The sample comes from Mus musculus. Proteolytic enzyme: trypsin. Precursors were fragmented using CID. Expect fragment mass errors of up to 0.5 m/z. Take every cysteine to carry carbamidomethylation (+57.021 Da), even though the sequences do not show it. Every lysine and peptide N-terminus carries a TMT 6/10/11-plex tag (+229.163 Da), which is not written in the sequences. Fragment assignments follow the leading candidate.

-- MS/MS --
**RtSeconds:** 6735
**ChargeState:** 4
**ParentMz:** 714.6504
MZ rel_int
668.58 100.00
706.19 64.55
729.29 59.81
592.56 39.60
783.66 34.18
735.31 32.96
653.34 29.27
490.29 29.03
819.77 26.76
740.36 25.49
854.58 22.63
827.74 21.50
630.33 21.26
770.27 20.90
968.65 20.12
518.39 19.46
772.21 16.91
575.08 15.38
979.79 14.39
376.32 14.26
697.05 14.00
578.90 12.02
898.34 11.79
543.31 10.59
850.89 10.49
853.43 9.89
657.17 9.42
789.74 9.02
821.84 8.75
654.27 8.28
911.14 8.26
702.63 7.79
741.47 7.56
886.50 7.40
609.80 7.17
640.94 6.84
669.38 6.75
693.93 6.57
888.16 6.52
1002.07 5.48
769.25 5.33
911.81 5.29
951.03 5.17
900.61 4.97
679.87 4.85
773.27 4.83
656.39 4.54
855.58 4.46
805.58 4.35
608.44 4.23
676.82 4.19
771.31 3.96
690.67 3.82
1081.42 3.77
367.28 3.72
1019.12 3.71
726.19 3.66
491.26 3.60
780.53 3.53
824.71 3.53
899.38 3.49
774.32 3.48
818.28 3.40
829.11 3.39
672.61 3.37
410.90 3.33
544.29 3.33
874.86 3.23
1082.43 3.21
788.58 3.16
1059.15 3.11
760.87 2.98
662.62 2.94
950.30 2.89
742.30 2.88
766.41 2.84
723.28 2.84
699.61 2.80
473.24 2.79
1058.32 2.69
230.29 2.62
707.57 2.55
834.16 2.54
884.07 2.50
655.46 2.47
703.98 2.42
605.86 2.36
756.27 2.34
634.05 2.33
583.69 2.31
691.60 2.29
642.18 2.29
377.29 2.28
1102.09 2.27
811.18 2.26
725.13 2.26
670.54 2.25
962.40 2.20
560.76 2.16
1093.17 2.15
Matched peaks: 376.32 -> y1 | 490.29 -> y2 | 653.34 -> y3 | 740.36 -> y4 | 853.43 -> y5 | 854.58 -> y12(2+) | 911.14 -> y13(2+) | 979.79 -> y14(2+) | 543.31 -> b3 | 898.34 -> b6 | 518.39 -> b7(2+) | 575.08 -> b8(2+) | 819.77 -> b12(2+) | 592.56 -> b13(3+) | 630.33 -> b14(3+) | 668.58 -> b15(3+) | 706.19 -> b16(3+) | 1102.09 -> b17(2+) | 735.31 -> b17(3+) | 789.74 -> b18(3+) | 827.74 -> b19(3+) | 473.24 -> y2-NH3 | 770.27 -> b11(2+) or b5 | 377.29 -> y1 13C | 491.26 -> y2 13C | 544.29 -> b3 13C | 654.27 -> y3 13C | 741.47 -> y4 13C | 899.38 -> b6 13C
Call: VVDNLQHLYNLVHLDLSYNK
Confidence in the match: near certain, 99%
PTMs: only the fixed ones
Monoisotopic mass: 2854.5747 Da
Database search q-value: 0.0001
Protein match: Nischarin (Nisch, Q80TM9)
Protein positions: 326-345
Organism: Mus musculus